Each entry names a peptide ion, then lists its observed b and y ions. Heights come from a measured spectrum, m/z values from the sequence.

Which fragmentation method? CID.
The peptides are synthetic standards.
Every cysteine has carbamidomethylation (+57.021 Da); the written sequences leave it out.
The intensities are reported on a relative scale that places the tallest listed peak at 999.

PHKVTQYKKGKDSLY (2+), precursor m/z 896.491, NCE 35
363.214 | 60 = b3
462.282 | 80 = b4
555.825 | 10 = b9++
625.319 | 40 = y5
648.383 | 120 = b11++
682.341 | 130 = y6
691.389 | 80 = b6
705.896 | 150 = b12++
715.388 | 20 = y12++
749.412 | 100 = b13++
779.435 | 230 = y13++
805.954 | 999 = b14++
810.436 | 230 = y7
847.965 | 110 = y14++
854.452 | 170 = b7
938.531 | 50 = y8
982.547 | 130 = b8
1101.594 | 100 = y9
1110.642 | 170 = b9
1167.663 | 40 = b10
1229.652 | 40 = y10
1295.758 | 20 = b11
1330.700 | 180 = y11
1429.769 | 110 = y12
1557.864 | 50 = y13

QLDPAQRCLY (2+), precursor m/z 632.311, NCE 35
182.081 | 30 = y1
242.150 | 70 = b2
295.165 | 50 = y2
357.177 | 130 = b3
405.217 | 130 = b7++
454.230 | 440 = b4
455.196 | 30 = y3
485.232 | 110 = b8++
511.740 | 130 = y8++
525.267 | 40 = b5
541.774 | 999 = b9++
568.282 | 10 = y9++
611.297 | 210 = y4
653.325 | 40 = b6
739.356 | 120 = y5
809.426 | 40 = b7
810.393 | 20 = y6
907.445 | 480 = y7
969.457 | 20 = b8
1022.472 | 270 = y8
1082.541 | 10 = b9

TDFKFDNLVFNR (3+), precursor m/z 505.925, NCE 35
217.082 | 80 = b2
218.619 | 20 = y3++
268.153 | 110 = y4++
289.162 | 40 = y2
324.695 | 20 = y5++
364.150 | 20 = b3
434.695 | 50 = b7++
436.230 | 999 = y3
491.237 | 260 = b8++
492.245 | 250 = b4
535.299 | 519 = y4
540.772 | 470 = b9++
576.812 | 20 = y9++
614.306 | 10 = b10++
648.383 | 20 = y5
650.346 | 440 = y10++
707.859 | 30 = y11++
868.384 | 100 = b7
981.468 | 220 = b8

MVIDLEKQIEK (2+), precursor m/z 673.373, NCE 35
231.116 | 140 = b2
276.155 | 50 = y2
344.200 | 30 = b3
389.239 | 60 = y3
444.263 | 80 = y7++
459.227 | 140 = b4
479.257 | 10 = b8++
501.777 | 110 = y8++
517.298 | 110 = y4
558.319 | 999 = y9++
572.311 | 30 = b5
607.853 | 200 = y10++
645.393 | 300 = y5
701.354 | 80 = b6
774.436 | 260 = y6
829.449 | 30 = b7
887.520 | 240 = y7
957.507 | 90 = b8
1002.547 | 390 = y8
1070.591 | 120 = b9
1115.631 | 330 = y9
1199.634 | 120 = b10
1214.699 | 20 = y10